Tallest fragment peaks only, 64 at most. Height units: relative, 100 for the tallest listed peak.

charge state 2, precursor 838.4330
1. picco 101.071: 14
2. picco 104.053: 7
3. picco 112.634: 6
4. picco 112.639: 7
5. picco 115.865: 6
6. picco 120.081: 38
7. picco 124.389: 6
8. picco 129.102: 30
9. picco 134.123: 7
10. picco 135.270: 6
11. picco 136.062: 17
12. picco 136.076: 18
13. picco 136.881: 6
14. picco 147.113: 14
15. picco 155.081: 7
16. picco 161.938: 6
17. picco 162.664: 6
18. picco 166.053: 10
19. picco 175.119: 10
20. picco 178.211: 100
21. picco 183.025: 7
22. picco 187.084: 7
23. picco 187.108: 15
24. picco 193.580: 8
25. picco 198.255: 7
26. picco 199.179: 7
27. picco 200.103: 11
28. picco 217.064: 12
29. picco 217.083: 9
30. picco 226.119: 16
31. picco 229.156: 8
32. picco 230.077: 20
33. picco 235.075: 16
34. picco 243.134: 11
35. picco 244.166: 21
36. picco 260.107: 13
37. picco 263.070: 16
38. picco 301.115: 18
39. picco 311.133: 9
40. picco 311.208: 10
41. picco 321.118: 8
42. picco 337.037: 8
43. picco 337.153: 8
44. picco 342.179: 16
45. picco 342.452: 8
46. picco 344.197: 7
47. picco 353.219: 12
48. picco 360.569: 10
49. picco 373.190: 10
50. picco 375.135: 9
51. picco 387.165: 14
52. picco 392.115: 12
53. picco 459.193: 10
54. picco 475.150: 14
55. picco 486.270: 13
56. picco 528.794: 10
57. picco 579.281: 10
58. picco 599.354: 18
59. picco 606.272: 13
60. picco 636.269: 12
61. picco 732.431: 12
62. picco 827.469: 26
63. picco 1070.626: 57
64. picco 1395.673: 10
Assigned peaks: none
Rank 1: none found
Observed mass: 1674.851 Da

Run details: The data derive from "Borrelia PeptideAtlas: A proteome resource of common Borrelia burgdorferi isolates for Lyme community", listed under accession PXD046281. Organism(s): Borreliella burgdorferi.